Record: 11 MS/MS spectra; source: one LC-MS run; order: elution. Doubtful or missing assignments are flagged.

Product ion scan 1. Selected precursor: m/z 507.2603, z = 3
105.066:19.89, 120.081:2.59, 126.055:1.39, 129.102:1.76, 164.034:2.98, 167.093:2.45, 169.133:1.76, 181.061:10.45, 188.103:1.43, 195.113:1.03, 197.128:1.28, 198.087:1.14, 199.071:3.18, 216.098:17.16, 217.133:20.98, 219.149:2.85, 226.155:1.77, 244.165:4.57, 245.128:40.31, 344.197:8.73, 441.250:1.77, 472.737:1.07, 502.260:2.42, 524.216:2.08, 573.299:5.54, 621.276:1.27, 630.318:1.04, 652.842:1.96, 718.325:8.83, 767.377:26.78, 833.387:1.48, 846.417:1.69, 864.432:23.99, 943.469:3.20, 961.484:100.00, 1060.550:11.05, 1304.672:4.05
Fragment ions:
m/z 244.165: y2 +PK
m/z 502.260: y5 +GSN
m/z 573.299: y6 +A
m/z 767.377: y7 +H(cam)
m/z 864.432: y8 +P
m/z 961.484: y9 +P
m/z 1060.550: y10 +V
m/z 1304.672: y12 +PF
m/z 652.842: y12^2+
m/z 216.098: b2 +SQ
m/z 129.102: y1-H2O
m/z 226.155: y2-H2O
m/z 846.417: y8-H2O
m/z 943.469: y9-H2O
m/z 472.737: y9-NH3^2+
m/z 198.087: b2-H2O
m/z 199.071: b2-NH3
m/z 188.103: a2
m/z 169.133: internal VP-CO
m/z 195.113: internal PP
m/z 197.128: internal VP
m/z 217.133: internal PF-CO
m/z 245.128: internal PF
m/z 344.197: internal PFV
m/z 441.250: internal PFVP
m/z 621.276: internal PH(cam)AGSN
m/z 120.081: imm(F)
Hits: {"SQPFVPPH(cam)AGSNPK": "75%", "other": "25%"}

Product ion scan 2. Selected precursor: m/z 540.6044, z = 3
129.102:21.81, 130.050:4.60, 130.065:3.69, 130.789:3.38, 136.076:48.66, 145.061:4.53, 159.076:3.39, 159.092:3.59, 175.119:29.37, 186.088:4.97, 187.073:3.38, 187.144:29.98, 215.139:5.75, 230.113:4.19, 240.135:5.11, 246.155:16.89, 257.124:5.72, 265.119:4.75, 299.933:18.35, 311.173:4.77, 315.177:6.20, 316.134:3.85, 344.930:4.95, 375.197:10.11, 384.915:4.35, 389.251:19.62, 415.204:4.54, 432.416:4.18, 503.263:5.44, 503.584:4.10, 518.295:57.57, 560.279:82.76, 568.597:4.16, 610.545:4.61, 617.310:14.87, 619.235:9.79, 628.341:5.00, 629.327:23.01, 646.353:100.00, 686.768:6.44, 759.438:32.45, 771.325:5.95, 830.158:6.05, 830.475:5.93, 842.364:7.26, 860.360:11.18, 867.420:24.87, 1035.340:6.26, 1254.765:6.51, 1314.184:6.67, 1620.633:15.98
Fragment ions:
m/z 175.119: y1 +R
m/z 389.251: y3 +TI
m/z 518.295: y4 +E
m/z 646.353: y5 +Q
m/z 759.438: y6 +L
m/z 830.475: y7 +A
m/z 860.360: b8
m/z 628.341: y5-H2O
m/z 629.327: y5-NH3
m/z 240.135: b2-H2O
m/z 311.173: b3-H2O
m/z 159.076: internal AS
m/z 187.144: internal TI-CO
m/z 215.139: internal TI
Hits: {"EKASDEEALQETIR via the M+1 peak": "90%"}
Calculated mass: 1617.7846 Da
Matched intensity: 46%

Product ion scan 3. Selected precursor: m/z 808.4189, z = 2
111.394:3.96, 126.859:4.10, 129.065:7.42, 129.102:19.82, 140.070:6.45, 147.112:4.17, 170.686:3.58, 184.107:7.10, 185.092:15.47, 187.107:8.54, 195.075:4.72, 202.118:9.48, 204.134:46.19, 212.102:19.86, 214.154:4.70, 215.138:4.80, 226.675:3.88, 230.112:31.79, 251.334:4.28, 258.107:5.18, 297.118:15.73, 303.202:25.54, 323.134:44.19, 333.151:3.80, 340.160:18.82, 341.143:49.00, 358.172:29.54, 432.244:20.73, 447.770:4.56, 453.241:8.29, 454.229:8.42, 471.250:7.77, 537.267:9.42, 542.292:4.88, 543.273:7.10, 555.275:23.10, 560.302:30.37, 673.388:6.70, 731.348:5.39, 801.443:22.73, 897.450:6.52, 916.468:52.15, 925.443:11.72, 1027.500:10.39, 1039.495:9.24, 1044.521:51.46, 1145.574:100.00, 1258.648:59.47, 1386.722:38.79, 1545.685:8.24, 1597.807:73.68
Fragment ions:
m/z 204.134: y1 +K(cam)
m/z 303.202: y2 +V
m/z 432.244: y3 +E
m/z 560.302: y4 +Q
m/z 673.388: y5 +I
m/z 801.443: y6 +Q
m/z 916.468: y7 +D
m/z 1044.521: y8 +Q
m/z 1145.574: y9 +T
m/z 1258.648: y10 +L
m/z 1386.722: y11 +Q
m/z 230.112: b2 +QT
m/z 358.172: b3 +Q
m/z 471.250: b4 +L
m/z 187.107: y1-NH3
m/z 542.292: y4-H2O
m/z 543.273: y4-NH3
m/z 1027.500: y8-NH3
m/z 212.102: b2-H2O
m/z 340.160: b3-H2O
m/z 341.143: b3-NH3
m/z 453.241: b4-H2O
m/z 454.229: b4-NH3
m/z 555.275: b5-NH3
m/z 925.443: b8-H2O
m/z 1039.495: b9-NH3
m/z 202.118: a2
m/z 215.138: internal LT
m/z 258.107: internal QE
Hits: {"QTQLTQDQIQEVK(cam)": "40%", "QTQLTQDQIQE(cam)VK": "15%", "other": "45%"}
The peaks do not settle the modification site.

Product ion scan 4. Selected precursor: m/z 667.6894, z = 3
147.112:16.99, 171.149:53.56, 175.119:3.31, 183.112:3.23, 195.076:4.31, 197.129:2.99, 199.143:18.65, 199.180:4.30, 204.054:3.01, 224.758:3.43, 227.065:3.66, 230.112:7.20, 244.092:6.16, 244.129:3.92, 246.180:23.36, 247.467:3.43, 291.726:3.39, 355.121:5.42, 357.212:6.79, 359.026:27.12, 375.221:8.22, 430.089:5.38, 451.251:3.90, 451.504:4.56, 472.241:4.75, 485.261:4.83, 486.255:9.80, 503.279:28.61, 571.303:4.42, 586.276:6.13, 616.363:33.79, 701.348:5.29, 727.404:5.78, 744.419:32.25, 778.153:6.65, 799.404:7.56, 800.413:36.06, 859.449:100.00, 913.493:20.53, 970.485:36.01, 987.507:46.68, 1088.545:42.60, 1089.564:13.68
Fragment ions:
m/z 147.112: y1 +K
m/z 246.180: y2 +V
m/z 375.221: y3 +E
m/z 503.279: y4 +Q
m/z 616.363: y5 +I
m/z 744.419: y6 +Q
m/z 859.449: y7 +D
m/z 987.507: y8 +Q
m/z 1088.545: y9 +T
m/z 199.143: b2 +VV
m/z 571.303: b5 +DKQ(deam)
m/z 800.413: b7 +TQ
m/z 913.493: b8 +L
m/z 357.212: y3-H2O
m/z 486.255: y4-NH3
m/z 970.485: y8-NH3
m/z 171.149: a2
m/z 230.112: internal TQ
m/z 244.092: internal QD
m/z 244.129: internal DK
m/z 472.241: internal VDKQ(deam)
Hits: {"VVDKQ(deam)TQLTQDQIQEVK": "85%", "VVDKQTQ(deam)LTQDQIQEVK": "10%"}
The peaks do not settle the modification site.
Calculated mass: 2000.0426 Da
Matched intensity: 80%
Protein match: PiggyBac transposable element-derived protein domain-containing protein (GSPATT00012475001, A0D1N4)
Position in protein: 695-711

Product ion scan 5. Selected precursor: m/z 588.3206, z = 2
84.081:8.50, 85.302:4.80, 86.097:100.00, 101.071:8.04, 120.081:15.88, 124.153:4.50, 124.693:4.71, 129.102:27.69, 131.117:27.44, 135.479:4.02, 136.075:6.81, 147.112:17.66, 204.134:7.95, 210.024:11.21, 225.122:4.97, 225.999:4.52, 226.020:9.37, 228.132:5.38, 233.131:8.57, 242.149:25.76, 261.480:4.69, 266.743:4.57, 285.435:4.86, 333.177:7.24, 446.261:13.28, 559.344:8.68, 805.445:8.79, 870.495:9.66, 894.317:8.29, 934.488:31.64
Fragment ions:
m/z 147.112: y1 +K
m/z 333.177: y2 +E(cam)
m/z 446.261: y3 +L
m/z 559.344: y4 +L
m/z 805.445: y6 +M(ox)V
m/z 934.488: y7 +E
m/z 242.149: b2 +LQ
m/z 129.102: y1-H2O
m/z 870.495: y7-CH4SO
m/z 225.122: b2-NH3
m/z 84.081: imm(K-NH3)
m/z 86.097: imm(L/I)
m/z 101.071: imm(Q)
Hits: {"LQEM(ox)VLLE(cam)K": "75%", "other": "25%"}

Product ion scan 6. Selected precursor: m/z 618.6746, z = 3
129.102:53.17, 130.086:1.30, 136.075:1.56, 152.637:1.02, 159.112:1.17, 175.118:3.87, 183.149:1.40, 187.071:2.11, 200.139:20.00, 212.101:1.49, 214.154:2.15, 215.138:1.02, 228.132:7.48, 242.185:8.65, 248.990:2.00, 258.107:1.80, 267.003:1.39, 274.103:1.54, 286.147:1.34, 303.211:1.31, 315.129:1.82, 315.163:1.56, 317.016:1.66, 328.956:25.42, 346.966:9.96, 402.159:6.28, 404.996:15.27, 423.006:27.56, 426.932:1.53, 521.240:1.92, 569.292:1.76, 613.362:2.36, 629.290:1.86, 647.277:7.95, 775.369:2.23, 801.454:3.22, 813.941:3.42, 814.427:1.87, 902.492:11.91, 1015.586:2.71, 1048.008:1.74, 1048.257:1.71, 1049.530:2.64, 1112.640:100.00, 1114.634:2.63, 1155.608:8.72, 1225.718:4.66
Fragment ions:
m/z 175.118: y1 +R
m/z 303.211: y2 +K
m/z 801.454: y6
m/z 902.492: y7 +T
m/z 1015.586: y8 +L
m/z 1112.640: y9 +P
m/z 1225.718: y10 +L
m/z 613.362: y10^2+
m/z 813.941: y14^2+
m/z 228.132: b2 +(cam)-VA
m/z 315.163: b3 +S
m/z 629.290: b6 +GEQ
m/z 129.102: a1
m/z 200.139: a2
m/z 187.071: internal GE
m/z 215.138: internal LT
m/z 242.185: internal IK
m/z 258.107: internal EQ
m/z 274.103: internal SGE
m/z 315.129: internal GEQ
m/z 402.159: internal SGEQ
m/z 569.292: internal PLTQE
Hits: {"(cam)-VASGEQLPLTQEQIKR": "70%", "other": "30%"}

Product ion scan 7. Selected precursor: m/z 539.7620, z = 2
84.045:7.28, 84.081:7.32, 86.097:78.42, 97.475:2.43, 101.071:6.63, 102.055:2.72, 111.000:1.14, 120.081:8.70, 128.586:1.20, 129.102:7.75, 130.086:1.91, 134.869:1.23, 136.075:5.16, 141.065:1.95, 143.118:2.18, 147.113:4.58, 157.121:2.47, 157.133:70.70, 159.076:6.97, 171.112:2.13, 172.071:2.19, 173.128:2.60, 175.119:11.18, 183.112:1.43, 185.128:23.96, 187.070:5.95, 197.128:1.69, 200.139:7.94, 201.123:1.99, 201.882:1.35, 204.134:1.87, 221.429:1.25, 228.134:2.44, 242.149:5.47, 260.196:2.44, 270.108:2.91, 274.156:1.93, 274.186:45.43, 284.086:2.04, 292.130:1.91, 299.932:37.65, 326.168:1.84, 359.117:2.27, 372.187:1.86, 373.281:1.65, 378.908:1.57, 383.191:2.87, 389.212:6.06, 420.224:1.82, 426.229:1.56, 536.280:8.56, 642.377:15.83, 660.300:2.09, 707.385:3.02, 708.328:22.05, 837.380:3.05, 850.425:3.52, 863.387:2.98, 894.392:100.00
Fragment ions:
m/z 175.119: y1 +R
m/z 274.186: y2 +V
m/z 389.212: y3 +D
m/z 536.280: y4 +F
m/z 708.328: y5 +D(cam)
m/z 837.380: y6 +E
m/z 894.392: y7 +G
m/z 185.128: b2 +AL
m/z 242.149: b3 +G
m/z 372.187: y3-NH3
m/z 157.133: a2
m/z 143.118: internal LG-CO
m/z 159.076: internal GE-CO
m/z 171.112: internal LG
m/z 187.070: internal GE
m/z 359.117: internal GED(cam)
m/z 84.045: imm(E-H2O)
m/z 86.097: imm(L/I)
m/z 102.055: imm(E)
m/z 120.081: imm(F)
Hits: {"ALGED(cam)FDVR": "75%", "other": "25%"}

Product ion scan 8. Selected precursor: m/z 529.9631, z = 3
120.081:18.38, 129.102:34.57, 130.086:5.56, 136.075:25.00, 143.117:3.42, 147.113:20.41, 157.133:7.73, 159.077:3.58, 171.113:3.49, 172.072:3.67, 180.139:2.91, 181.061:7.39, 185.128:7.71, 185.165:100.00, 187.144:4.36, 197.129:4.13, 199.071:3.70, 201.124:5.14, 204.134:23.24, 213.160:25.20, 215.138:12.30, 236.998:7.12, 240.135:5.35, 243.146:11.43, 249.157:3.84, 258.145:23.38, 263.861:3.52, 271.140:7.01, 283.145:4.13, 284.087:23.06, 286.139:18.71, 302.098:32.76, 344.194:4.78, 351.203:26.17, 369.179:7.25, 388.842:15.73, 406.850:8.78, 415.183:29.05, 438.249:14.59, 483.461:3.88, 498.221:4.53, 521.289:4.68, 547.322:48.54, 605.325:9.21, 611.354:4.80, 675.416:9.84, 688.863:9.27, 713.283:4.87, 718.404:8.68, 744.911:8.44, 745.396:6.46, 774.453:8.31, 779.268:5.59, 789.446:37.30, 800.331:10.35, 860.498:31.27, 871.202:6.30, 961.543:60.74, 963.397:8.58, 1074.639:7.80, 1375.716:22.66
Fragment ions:
m/z 147.113: y1 +K
m/z 204.134: y2 +G
m/z 351.203: y3 +F
m/z 547.322: y5 +PV
m/z 675.416: y6 +K
m/z 860.498: y8 +GQ
m/z 961.543: y9 +T
m/z 1074.639: y10 +L
m/z 1375.716: y12 +ED(cam)
m/z 744.911: y13^2+ +L
m/z 213.160: b2 +VL
m/z 521.289: b9^2+
m/z 129.102: y1-H2O
m/z 130.086: y1-NH3
m/z 185.165: a2
m/z 159.077: internal TG
m/z 187.144: internal LT-CO
m/z 197.129: internal PV
m/z 215.138: internal LT
m/z 258.145: internal D(cam)L-CO
m/z 284.087: internal ED(cam)-H2O
m/z 286.139: internal D(cam)L
m/z 302.098: internal ED(cam)
m/z 344.194: internal PVF
m/z 415.183: internal LED(cam)
m/z 120.081: imm(F)
Hits: {"VLED(cam)LTGQKPVFGK": "40%", "VLE(cam)DLTGQKPVFGK": "35%", "other": "25%"}
The peaks do not settle the modification site.

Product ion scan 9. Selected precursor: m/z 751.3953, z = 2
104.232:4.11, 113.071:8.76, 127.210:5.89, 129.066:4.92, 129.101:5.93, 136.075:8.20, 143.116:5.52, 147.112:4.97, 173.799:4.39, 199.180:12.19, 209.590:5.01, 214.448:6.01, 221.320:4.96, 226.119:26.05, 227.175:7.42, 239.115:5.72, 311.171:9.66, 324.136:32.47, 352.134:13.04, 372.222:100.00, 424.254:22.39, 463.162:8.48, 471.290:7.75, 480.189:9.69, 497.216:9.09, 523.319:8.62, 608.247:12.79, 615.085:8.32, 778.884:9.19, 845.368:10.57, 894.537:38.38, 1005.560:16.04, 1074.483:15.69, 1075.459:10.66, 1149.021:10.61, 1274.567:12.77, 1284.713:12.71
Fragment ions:
m/z 147.112: y1 +K
m/z 372.222: y3 +PQ
m/z 471.290: y4 +V
m/z 894.537: y8
m/z 352.134: b2 +(cam)-M(ox)F
m/z 480.189: b3 +Q
m/z 608.247: b4 +Q
m/z 129.101: y1-H2O
m/z 1005.560: y9-NH3
m/z 463.162: b3-NH3
m/z 324.136: a2
m/z 226.119: internal QP
m/z 311.171: internal PNV
m/z 424.254: internal PNVL
m/z 523.319: internal PNVLV
Hits: {"(cam)-M(ox)FQQPNVLVPQK": "70%", "other": "30%"}

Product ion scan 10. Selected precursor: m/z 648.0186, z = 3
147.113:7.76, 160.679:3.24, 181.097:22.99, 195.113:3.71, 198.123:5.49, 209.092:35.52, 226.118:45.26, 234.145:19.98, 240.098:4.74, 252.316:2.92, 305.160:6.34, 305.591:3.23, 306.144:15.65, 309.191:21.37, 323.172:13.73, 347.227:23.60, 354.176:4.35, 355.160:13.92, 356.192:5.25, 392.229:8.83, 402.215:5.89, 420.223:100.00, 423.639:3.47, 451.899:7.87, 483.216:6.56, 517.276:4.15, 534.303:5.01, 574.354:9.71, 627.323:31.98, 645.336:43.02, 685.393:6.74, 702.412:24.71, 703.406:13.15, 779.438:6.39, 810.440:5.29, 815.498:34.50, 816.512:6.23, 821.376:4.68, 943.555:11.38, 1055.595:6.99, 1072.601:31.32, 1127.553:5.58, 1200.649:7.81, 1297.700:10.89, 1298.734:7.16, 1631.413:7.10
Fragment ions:
m/z 147.113: y1 +K
m/z 234.145: y2 +S
m/z 347.227: y3 +L
m/z 574.354: y5 +NI
m/z 702.412: y6 +Q
m/z 815.498: y7 +I
m/z 943.555: y8 +Q
m/z 1072.601: y9 +Q(deam)
m/z 1200.649: y10 +Q
m/z 1297.700: y11 +P
m/z 810.440: y14^2+ +PPQ
m/z 226.118: b2 +QP
m/z 323.172: b3 +P
m/z 420.223: b4 +P
m/z 517.276: b5 +P
m/z 645.336: b6 +Q
m/z 1127.553: b10
m/z 685.393: y6-NH3
m/z 209.092: b2-NH3
m/z 305.160: b3-H2O
m/z 306.144: b3-NH3
m/z 402.215: b4-H2O
m/z 627.323: b6-H2O
m/z 198.123: a2
m/z 392.229: a4
m/z 195.113: internal PP
m/z 354.176: internal QPQ
m/z 355.160: internal PQQ(deam)
m/z 356.192: internal IQN
m/z 483.216: internal QPQQ(deam)
Hits: {"QPPPPQPQQ(deam)QIQNILSK": "85%", "QPPPPQPQ(deam)QQIQNILSK": "10%"}
The peaks do not settle the modification site.
Calculated mass: 1941.0320 Da
Matched intensity: 81%
Protein match: PiggyBac transposable element-derived protein domain-containing protein (GSPATT00012475001, A0D1N4)
Position in protein: 244-260

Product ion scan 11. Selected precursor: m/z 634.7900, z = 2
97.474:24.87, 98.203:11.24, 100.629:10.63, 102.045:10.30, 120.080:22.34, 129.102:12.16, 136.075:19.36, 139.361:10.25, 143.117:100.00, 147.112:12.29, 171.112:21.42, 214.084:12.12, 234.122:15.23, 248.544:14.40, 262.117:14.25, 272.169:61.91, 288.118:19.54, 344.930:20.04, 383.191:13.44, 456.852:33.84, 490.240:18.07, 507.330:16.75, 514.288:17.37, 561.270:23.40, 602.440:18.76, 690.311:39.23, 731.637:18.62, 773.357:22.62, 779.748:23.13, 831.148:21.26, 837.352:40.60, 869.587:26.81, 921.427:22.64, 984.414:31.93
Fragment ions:
m/z 272.169: y2 +PR
m/z 490.240: y3 +W(diox)
m/z 561.270: y4 +A
m/z 690.311: y5 +E
m/z 837.352: y6 +M(ox)
m/z 984.414: y7 +F
m/z 171.112: b2 +GI
m/z 143.117: a2
m/z 234.122: internal NF-CO
m/z 262.117: internal NF
m/z 120.080: imm(F)
Hits: {"GINFM(ox)EAW(diox)PR": "90%"}
Calculated mass: 1267.5656 Da
Matched intensity: 48%
Protein match: BDBT FKBP like N-terminal domain-containing protein (GSPATT00002579001, A0DQ62)
Position in protein: 200-209

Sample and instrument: Sample source (organism): Paramecium tetraurelia. The study asks how the Paramecium PiggyMac (Pgm) domesticated transposase and its PgmL partners are targeted during programmed DNA elimination. Proximity labelling proteomes of Pgm and PgmL4a revealed condensin I subunits, and immunoprecipitations of a developmental condensin tested its physical links to the cleavage machinery. The proteins had been digested by trypsin. Measured on timsTOF Pro 2.